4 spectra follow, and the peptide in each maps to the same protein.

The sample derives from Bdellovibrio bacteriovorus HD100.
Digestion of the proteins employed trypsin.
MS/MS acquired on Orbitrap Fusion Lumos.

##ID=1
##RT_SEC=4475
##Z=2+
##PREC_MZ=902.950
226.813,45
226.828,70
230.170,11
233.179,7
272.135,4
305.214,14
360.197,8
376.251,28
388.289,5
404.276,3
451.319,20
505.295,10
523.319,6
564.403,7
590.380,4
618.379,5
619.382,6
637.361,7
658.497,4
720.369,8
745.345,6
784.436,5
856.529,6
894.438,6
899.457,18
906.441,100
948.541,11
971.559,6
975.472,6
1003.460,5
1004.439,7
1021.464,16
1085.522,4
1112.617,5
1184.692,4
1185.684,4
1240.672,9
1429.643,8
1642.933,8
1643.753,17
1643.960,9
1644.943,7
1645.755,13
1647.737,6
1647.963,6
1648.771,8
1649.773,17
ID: [+304.2071]-AFNFDGEFNVANR
Confidence: 99%
Not ruled out: nothing close
Fragment assignments: 272.135 -> y2-NH3+, 305.214 -> whole tag, 360.197 -> y3+, 376.251 -> b1+, 523.319 -> b2+, 637.361 -> b3+, 720.369 -> y6+, 784.436 -> b4+, 894.438 -> p-NH3++, 899.457 -> b5+, 906.441 -> y8+, 1003.460 -> y9-H2O+, 1004.439 -> y9-NH3+, 1021.464 -> y9+, 1085.522 -> b7+, 1429.643 -> y12+

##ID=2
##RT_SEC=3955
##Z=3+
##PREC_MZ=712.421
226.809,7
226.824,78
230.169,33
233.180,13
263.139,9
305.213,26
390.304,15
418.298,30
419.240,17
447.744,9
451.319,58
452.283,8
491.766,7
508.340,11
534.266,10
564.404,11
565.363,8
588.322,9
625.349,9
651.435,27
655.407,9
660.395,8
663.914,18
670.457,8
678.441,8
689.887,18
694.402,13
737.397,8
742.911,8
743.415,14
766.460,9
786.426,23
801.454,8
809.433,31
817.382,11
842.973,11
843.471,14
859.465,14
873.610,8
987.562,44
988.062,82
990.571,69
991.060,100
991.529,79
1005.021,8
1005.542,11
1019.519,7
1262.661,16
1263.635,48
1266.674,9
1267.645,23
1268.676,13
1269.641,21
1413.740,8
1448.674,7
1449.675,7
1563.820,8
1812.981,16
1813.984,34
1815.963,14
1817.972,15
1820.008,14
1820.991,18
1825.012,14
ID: [+304.2071]-LFEDQK[+304.2071]DSIK[+304.2071]
Confidence: 99%
Not ruled out: nothing close
Fragment assignments: 305.213 -> whole tag, 390.304 -> a1+, 418.298 -> b1+, 451.319 -> y1+, 564.404 -> y2+, 565.363 -> b2+, 651.435 -> y3+, 655.407 -> y6-NH3++, 663.914 -> y6++, 694.402 -> b3+, 742.911 -> b7++, 743.415 -> b7++ M+1, 766.460 -> y4+, 786.426 -> b8++, 809.433 -> b4+, 842.973 -> b9++, 843.471 -> b9++ M+1

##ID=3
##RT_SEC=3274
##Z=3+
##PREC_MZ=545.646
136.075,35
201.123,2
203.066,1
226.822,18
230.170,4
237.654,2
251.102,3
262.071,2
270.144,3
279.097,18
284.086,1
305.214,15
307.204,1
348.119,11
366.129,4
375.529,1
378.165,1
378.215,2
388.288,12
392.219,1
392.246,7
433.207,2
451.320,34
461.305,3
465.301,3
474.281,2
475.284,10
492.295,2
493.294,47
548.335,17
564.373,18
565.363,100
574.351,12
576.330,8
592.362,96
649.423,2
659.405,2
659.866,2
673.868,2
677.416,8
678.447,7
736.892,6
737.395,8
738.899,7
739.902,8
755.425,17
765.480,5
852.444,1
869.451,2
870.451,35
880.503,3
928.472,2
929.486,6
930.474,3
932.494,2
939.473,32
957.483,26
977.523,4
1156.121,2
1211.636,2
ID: [+304.2071]-STVYDSINK[+304.2071]
Confidence: 99%
Not ruled out: nothing close
Fragment assignments: 136.075 -> immonium Y, 201.123 -> internal TV, 203.066 -> internal DS, 251.102 -> internal YD-CO, 279.097 -> internal YD, 305.214 -> whole tag, 348.119 -> internal YDS-H2O, 366.129 -> internal YDS, 378.165 -> internal VYD, 392.246 -> b1+, 451.320 -> y1+, 465.301 -> a2+, 475.284 -> b2-H2O+, 493.294 -> b2+, 548.335 -> y2-NH3+, 564.373 -> a3+, 565.363 -> y2+, 574.351 -> b3-H2O+, 592.362 -> b3+, 678.447 -> y3+, 755.425 -> b4+, 765.480 -> y4+, 852.444 -> b5-H2O+, 870.451 -> b5+, 880.503 -> y5+, 929.486 -> a6+, 939.473 -> b6-H2O+, 957.483 -> b6+

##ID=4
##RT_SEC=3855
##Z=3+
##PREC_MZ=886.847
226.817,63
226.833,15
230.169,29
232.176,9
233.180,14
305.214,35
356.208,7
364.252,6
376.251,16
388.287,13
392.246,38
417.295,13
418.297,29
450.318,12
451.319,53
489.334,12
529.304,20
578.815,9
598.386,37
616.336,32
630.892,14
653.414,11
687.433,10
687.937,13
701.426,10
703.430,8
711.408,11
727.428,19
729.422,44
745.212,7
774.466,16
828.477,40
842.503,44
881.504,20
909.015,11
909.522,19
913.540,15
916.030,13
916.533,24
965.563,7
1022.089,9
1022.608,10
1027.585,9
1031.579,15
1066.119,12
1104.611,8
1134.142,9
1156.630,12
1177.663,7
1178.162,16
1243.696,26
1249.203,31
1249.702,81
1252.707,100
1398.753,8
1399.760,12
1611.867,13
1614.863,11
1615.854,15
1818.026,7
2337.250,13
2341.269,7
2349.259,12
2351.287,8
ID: [+304.2071]-SHSLIANEELK[+304.2071]TEFK[+304.2071]
Confidence: 99%
Not ruled out: nothing close
Fragment assignments: 305.214 -> whole tag, 356.208 -> b4-H2O++, 364.252 -> a1+, 392.246 -> b1+, 451.319 -> y1+, 529.304 -> b2+, 578.815 -> b8++, 598.386 -> y2+, 616.336 -> b3+, 630.892 -> y5++, 687.433 -> y6++, 687.937 -> y6++ M+1, 701.426 -> a4+, 711.408 -> b4-H2O+, 727.428 -> y3+, 729.422 -> b4+, 828.477 -> y4+, 842.503 -> b5+, 909.015 -> y10++, 909.522 -> y10++ M+1, 913.540 -> b6+, 916.030 -> b11++, 916.533 -> b11++ M+1, 965.563 -> y11++, 1022.089 -> y12++, 1027.585 -> b7+, 1104.611 -> b14++, 1134.142 -> y14++, 1156.630 -> b8+, 1398.753 -> b10+, 1399.760 -> b10+ M+1

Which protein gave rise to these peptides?
Serine protein kinase (prkA, Q6MR70).

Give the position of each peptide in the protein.
STVYDSINK (187-195), AFNFDGEFNVANR (286-298), SHSLIANEELKTEFK (498-512), LFEDQKDSIK (628-637).

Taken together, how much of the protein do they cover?
Of 691 residues, they cover 47 (7%).